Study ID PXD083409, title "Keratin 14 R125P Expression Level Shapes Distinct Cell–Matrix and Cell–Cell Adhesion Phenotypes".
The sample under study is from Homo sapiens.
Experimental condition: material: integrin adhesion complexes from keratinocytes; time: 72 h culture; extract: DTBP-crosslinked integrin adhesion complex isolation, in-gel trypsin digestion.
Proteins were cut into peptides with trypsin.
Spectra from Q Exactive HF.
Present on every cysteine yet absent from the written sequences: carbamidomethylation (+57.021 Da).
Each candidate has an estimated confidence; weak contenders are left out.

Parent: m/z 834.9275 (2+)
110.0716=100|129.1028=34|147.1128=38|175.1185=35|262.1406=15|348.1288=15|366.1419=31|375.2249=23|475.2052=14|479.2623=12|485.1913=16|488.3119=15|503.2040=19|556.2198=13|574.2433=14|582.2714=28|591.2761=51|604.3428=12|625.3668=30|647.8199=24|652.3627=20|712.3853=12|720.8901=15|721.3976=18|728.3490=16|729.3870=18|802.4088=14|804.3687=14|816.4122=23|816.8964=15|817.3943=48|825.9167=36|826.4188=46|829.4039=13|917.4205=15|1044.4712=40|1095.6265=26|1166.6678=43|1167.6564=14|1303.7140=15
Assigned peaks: no ion series assigned
Candidate: not identified